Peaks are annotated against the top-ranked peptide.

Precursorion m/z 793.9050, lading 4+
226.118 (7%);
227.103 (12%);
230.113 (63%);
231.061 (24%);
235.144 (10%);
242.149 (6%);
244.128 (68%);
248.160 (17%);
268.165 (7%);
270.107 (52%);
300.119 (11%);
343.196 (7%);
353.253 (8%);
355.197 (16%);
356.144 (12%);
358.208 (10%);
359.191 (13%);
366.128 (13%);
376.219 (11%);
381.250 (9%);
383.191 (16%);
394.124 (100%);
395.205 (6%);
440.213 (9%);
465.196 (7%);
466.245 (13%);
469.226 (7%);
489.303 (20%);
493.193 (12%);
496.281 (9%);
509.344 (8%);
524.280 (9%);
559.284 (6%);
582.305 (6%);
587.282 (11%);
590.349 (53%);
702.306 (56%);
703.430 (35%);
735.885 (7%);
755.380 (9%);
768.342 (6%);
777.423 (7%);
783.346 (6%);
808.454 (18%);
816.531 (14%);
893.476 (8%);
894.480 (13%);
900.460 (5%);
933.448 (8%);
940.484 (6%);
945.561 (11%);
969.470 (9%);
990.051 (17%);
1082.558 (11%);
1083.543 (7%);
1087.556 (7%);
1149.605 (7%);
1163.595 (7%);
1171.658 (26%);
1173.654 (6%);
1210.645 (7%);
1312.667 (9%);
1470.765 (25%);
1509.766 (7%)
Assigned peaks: 248.160 = y2, 376.219 = y3, 489.303 = y4, 590.349 = y5, 703.430 = y6, 945.561 = y8, 1171.658 = y10, 1470.765 = y13, 735.885 = y13 2+, 990.051 = y18 2+, 1149.605 = y21 2+, 231.061 = b2, 394.124 = b3, 493.193 = b4, 358.208 = y3-H2O, 359.191 = y3-NH3, 366.128 = a3, 465.196 = a4, 227.103 = PE internal, 230.113 = QT internal, 242.149 = LQ internal, 268.165 = PLG internal, 270.107 = PGD internal, 300.119 = PSD internal, 343.196 = TLQ internal, 356.144 = PEE internal, 381.250 = PLGL internal, 383.191 = PGDL internal, 440.213 = PGDLG internal, 469.226 = PEEL internal, 509.344 = PLGLK internal, 587.282 = PGDLGF internal
Call: DDYVPGDLGFDPLGLKPSDPEELITLQTK
Confidence: 99%
Mods: none | Chemical formula: C143H222N32O49 | Theoretical neutral mass: 3171.5863 Da | Error: +1.4 ppm | Backbone bonds with an ion: 13 of 28 | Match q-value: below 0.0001 | Protein match: Uncharacterized protein (PTTT1_LOCUS39300, A0A8J9SEX7)

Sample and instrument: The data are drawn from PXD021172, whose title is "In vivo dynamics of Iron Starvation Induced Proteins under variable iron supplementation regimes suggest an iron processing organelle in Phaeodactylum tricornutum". The sample was taken from Phaeodactylum tricornutum. Sample details: material: cells. Digestion: trypsin. Instrument = Q Exactive Plus.